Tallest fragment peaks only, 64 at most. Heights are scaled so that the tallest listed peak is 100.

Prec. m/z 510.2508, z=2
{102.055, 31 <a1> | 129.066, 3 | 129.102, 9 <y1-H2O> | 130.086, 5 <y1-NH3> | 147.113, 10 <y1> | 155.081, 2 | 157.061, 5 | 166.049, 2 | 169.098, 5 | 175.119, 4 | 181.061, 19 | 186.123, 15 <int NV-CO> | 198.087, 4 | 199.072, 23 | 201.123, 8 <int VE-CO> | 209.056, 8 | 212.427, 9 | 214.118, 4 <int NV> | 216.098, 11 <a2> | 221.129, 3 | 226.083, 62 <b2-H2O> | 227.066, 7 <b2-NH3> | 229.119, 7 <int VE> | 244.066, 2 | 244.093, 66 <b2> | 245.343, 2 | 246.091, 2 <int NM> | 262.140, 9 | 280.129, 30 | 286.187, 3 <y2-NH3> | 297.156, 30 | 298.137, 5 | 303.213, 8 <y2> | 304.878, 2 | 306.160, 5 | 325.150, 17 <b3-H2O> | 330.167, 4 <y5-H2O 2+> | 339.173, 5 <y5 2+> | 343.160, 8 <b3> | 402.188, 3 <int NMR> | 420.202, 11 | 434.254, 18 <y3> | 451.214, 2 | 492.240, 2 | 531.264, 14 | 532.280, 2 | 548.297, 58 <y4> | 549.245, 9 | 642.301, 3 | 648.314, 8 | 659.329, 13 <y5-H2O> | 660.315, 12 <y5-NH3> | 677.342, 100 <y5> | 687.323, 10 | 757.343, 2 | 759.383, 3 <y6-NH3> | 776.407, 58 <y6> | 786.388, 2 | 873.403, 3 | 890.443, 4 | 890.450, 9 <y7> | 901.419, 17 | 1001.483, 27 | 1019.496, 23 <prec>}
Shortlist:
#1 ENVENMRK, 0.99
Elemental formula: C40H70N14O15S | Precursor mass error: +0.5 ppm | Matched intensity: 67% | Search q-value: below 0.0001 | From protein: Chorismate synthase (aroC, P31104) | Position in protein: 378-385 | Precursor neutral mass: 1018.487 Da | Order taken from the database: none

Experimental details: Sampled organism(s): Bacillus subtilis subsp. subtilis str. 168. Experimental condition: strain: 168. Digestion: trypsin. Instrument = Q Exactive.